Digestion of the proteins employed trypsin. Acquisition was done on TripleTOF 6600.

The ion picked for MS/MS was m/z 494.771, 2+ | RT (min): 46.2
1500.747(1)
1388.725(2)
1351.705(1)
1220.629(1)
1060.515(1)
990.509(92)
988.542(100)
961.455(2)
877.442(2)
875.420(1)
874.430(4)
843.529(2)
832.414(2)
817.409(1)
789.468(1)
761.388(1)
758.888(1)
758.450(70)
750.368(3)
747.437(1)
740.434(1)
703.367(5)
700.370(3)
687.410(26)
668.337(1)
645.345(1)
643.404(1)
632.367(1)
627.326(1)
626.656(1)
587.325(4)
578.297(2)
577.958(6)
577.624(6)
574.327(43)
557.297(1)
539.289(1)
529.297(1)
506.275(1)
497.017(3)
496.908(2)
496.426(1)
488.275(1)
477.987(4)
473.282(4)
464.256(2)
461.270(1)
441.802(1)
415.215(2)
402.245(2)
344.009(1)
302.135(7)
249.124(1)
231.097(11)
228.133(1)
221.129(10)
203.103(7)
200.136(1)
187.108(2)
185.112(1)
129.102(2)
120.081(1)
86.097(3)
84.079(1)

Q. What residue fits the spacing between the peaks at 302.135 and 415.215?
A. The two peaks differ by 113.080; this matches leucine or isoleucine (L/I), residue mass 113.084.

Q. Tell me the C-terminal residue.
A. Arginine, i.e. R.

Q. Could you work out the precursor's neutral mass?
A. Neutral mass: 987.527 Da; formula: (m/z − 1.00728) × 2.

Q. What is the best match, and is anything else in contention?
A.
1. TEALTALNR - 0.90

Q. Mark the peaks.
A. 988.542 precursor, 758.450 y7, 574.327 y5, 687.410 y6, 231.097 b2, 302.135 b3, 203.103 a2, 473.282 y4, 86.097 imm(L/I), 415.215 b4, 402.245 y3, 740.434 y7-H2O, 557.297 y5-NH3

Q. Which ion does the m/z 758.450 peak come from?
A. The peak at m/z 758.450 is y7: the last 7 residues (ALTALNR), charge 1+.